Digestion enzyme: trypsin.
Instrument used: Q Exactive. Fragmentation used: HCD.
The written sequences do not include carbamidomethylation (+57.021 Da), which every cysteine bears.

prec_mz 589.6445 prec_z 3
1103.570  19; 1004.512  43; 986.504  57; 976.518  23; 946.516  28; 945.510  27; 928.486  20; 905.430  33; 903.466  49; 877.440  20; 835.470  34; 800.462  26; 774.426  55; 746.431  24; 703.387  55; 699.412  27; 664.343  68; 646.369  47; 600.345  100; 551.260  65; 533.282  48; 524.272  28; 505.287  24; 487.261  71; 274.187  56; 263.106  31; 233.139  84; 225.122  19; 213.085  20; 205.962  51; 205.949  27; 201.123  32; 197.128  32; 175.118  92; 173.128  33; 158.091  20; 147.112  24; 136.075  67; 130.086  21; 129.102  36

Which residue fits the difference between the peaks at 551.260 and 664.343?
Taking the difference yields 113.083, in agreement with leucine or isoleucine (L/I), residue mass 113.084.

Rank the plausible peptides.
RYNVLGAETVLTQM(ox)R (0.99)

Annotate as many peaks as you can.
Y immonium (136.075), y(1)-17 (158.091), int TV-28 (173.128), y(1) (175.118), int TV (201.123), y(4)-64 (487.261), a(4) (505.287), b(4) (533.282), y(4) (551.260), y(5)-64 (600.345), b(5) (646.369), y(5) (664.343), y(6)-64 (699.412), b(6) (703.387), a(7) (746.431), b(7) (774.426), y(7)-64 (800.462), b(8) (903.466), a(9) (976.518), b(9)-18 (986.504), b(9) (1004.512)

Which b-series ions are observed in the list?
b4, b5, b6, b7, b8 and b9.